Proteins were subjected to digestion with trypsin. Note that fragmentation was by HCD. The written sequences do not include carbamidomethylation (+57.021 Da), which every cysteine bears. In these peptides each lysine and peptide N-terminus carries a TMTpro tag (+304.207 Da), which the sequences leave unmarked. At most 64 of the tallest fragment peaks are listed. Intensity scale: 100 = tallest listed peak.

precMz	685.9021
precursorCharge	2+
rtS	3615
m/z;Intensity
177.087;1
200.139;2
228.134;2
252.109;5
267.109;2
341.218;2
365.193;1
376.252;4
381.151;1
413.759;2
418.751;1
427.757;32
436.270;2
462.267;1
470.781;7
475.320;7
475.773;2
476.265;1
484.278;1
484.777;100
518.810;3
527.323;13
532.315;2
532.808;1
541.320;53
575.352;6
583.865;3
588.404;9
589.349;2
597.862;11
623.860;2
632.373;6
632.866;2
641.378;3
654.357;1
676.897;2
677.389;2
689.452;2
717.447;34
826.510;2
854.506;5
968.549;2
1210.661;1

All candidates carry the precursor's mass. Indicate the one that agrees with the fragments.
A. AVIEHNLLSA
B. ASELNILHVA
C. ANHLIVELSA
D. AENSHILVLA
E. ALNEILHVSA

A. b and y ions matched to peaks: 13 for A, 2 for B, 5 for C, 2 for D and 4 for E.

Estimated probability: 0.99
Fragment matches:
484.777  b6++
541.320  b7++
717.447  b4
427.757  b5++
597.862  b8++
588.404  b3
475.320  b2
632.373  b9-H2O++
854.506  b5
252.109  HN internal
376.252  b1
641.378  b9++
677.389  parent-NH3++
475.773  b6-H2O++
228.134  NL internal
200.139  NL-CO internal
532.315  b7-H2O++
676.897  parent-H2O++
826.510  a5
589.349  b8-NH3++
632.866  b9-NH3++
968.549  b6
689.452  a4
341.218  NLL internal
267.109  EH internal
476.265  b6-NH3++
654.357  y6
532.808  b7-NH3++
365.193  HNL internal
418.751  b5-H2O++
381.151  EHN internal
177.087  y2